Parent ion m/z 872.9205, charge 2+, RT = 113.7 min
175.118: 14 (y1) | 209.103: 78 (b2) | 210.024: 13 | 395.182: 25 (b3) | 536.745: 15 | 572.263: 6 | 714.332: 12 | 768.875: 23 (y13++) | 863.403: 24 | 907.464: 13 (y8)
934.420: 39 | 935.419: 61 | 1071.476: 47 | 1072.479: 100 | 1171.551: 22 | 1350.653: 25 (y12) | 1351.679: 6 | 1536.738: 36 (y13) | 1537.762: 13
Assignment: AHWNSLEGAEKEAFR
Estimated confidence: strong, 90%
Chemical formula: C77H113N23O24
Mass error: -3.7 ppm
Explained intensity: 37%
Bonds covered: 4 of 14
Protein match: dTDP-glucose 4,6-dehydratase (rffG, Q88LZ1)
Protein positions: 112-126
Stretches of unproven order: A1-H2, N4-E7, G8-F14

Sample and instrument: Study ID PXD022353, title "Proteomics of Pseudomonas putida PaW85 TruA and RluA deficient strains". The sample is from Pseudomonas putida KT2440. Recorded for this sample: strain: PaW85 (KT2440 isogenic); material: whole cells; genotype: wild type; medium: M9 glucose + casamino acids; time: mid-log phase. The digest was prepared with trypsin. Source instrument: LTQ Orbitrap XL.